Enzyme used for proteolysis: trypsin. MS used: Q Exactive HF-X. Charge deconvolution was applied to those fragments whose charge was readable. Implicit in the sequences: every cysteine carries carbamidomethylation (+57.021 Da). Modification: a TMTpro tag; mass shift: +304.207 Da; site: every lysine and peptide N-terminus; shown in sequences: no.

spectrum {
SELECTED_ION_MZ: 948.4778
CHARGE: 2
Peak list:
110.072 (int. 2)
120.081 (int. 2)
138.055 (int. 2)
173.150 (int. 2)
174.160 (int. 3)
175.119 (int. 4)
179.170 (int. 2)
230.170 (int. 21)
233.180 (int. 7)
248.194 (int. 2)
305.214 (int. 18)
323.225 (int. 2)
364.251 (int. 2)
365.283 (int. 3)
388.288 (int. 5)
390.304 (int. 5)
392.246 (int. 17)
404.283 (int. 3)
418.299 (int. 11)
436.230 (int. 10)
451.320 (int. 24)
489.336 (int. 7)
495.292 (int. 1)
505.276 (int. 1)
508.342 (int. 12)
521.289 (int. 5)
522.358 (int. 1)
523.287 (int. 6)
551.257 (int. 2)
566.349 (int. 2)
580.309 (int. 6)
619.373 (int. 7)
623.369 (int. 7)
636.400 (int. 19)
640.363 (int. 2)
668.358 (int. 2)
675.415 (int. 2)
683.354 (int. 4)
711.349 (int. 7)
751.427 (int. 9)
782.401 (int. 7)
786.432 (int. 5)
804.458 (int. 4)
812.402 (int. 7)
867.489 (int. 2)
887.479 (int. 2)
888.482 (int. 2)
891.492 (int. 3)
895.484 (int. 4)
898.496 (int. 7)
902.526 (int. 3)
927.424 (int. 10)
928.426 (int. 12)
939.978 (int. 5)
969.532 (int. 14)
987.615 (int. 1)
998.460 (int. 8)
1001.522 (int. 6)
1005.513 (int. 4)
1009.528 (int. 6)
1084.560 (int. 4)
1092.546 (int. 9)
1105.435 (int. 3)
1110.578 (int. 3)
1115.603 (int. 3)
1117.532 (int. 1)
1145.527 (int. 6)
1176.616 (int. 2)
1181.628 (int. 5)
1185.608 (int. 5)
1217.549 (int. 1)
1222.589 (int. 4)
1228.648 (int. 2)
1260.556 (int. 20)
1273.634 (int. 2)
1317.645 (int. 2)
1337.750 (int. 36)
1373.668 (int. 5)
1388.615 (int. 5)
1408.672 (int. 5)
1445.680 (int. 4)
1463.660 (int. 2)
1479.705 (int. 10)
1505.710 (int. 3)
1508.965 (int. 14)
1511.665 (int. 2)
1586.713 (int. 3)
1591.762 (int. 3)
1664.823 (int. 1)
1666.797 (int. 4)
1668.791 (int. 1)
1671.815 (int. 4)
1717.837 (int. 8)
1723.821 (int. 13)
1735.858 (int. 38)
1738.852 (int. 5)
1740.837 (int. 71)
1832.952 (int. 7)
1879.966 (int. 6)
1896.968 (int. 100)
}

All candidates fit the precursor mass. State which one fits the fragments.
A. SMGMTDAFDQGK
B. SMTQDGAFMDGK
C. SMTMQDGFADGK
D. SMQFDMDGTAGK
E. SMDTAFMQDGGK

Option: A; peptide: SMGMTDAFDQGK. Matched b and y ion counts: 19 for A, 7 for B, 9 for C, 6 for D and 6 for E.

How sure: 99%
Ion assignments:
120.08 imm(F)
305.21 cleaved tag
364.25 a1
392.25 b1
451.32 y1
495.29 a2
505.28 b2-H2O
508.34 y2
523.29 b2
580.31 b3
619.37 y3-NH3
636.40 y3
683.35 a4
711.35 b4
751.43 y4
812.40 b5
898.50 y5
927.42 b6
969.53 y6
998.46 b7
1084.56 y7
1117.53 a8
1145.53 b8
1185.61 y8
1260.56 b9
1373.67 y10
1388.62 b10